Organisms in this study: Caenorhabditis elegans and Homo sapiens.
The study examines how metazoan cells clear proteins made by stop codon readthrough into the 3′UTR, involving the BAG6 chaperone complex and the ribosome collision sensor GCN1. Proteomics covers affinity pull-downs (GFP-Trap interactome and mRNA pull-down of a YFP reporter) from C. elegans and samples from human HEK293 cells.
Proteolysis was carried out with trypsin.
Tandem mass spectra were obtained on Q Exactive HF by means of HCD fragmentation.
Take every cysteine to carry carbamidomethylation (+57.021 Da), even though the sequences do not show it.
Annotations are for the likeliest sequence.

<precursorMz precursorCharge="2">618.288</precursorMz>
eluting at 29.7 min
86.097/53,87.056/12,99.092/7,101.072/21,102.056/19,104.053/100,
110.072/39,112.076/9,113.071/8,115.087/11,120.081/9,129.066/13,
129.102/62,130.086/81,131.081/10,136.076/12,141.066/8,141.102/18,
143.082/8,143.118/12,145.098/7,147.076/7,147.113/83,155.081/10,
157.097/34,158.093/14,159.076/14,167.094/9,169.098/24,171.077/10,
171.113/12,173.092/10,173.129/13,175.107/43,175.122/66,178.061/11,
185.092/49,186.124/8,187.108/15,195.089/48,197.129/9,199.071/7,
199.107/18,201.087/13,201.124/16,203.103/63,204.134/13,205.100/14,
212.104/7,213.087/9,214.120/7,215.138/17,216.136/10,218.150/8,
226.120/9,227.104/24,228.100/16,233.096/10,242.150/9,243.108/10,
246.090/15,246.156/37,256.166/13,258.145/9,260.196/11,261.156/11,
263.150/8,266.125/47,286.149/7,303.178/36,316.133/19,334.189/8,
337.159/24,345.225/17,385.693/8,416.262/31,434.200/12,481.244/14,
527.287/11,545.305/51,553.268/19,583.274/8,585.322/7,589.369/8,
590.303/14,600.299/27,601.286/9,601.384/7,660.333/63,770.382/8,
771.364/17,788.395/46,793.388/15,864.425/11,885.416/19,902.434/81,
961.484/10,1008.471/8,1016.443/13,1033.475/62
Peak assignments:
246.16 → y2
345.23 → y3
416.26 → y4
545.31 → y5
660.33 → y6
788.40 → y7
902.43 → y8
1033.48 → y9
203.10 → b2
158.09 → y1-NH3
770.38 → y7-H2O
771.36 → y7-NH3
385.69 → y7-H2O++
885.42 → y8-NH3
1016.44 → y9-NH3
185.09 → b2-H2O
316.13 → b3-H2O
175.11 → a2
242.15 → internal-AVA
87.06 → imm N
101.07 → imm Q
102.06 → imm E
104.05 → imm M
Putative peptide: TTMNQDEAVAR 99%
Modified residues: none
Calculated mass: 1234.5612 Da
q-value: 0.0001
Neutral mass: 1234.561 Da